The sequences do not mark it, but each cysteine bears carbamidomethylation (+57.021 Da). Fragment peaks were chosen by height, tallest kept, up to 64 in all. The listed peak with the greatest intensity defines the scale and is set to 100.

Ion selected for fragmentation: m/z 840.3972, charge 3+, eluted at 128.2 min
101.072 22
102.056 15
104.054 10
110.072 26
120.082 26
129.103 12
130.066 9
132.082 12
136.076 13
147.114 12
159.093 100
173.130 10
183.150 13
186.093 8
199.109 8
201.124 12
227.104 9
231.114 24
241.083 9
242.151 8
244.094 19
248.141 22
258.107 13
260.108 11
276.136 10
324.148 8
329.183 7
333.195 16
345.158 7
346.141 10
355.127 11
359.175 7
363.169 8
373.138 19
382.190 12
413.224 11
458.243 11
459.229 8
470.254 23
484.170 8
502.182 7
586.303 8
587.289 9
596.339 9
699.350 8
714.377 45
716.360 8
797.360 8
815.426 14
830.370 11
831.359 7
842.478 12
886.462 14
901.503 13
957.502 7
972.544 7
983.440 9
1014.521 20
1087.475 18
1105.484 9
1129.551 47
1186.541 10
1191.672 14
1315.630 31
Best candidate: QFSLQEDQEVWN[+0.9840]GAATPFHWK - almost certain, 99%
Modified residues: deamidation on N12
Elemental formula: C116H159N29O35
Monoisotopic mass: 2518.1553 Da
Precursor error: +5.7 ppm
Explained intensity: 74%
Bonds covered: 13 of 20
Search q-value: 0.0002
Protein: Peroxisomal catalase (CAT1, O13289)
Location: 394-414
Protein's organism: Candida albicans
Observed mass: 2518.170 Da
Residues the ladder does not order: Q1-F2, L4-E9, P17-F18
Peak annotations: 101.072 a(1); 102.056 immonium E; 110.072 immonium H; 120.082 immonium F; 129.103 y(1)-H2O; 147.114 y(1); 159.093 immonium W; 173.130 internal SL-CO; 199.109 internal TP; 201.124 internal SL; 242.151 internal LQ; 244.094 internal DQ; 248.141 a(2); 276.136 b(2); 324.148 internal HW; 329.183 internal SLQ; 333.195 y(2); 345.158 b(3)-H2O; 346.141 b(3)-NH3; 355.127 internal QED-H2O; 363.169 b(3); 373.138 internal QED; 382.190 internal PFH; 458.243 b(4)-H2O; 459.229 b(4)-NH3; 470.254 y(3); 502.182 internal EDQE; 586.303 b(5)-H2O; 587.289 b(5)-NH3; 714.377 y(5); 815.426 y(6); 830.370 b(7)-H2O; 831.359 b(7)-NH3; 886.462 y(7); 957.502 y(8); 1014.521 y(9); 1087.475 b(9)-H2O; 1105.484 b(9); 1129.551 y(10); 1186.541 b(10)-H2O; 1315.630 y(11)

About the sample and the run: The biological material was derived from Candida albicans. Sample details: material: isolated mitochondria; extract: FASP trypsin digest. Digest: trypsin. Instrument: LTQ Orbitrap Elite; fragmentation: HCD.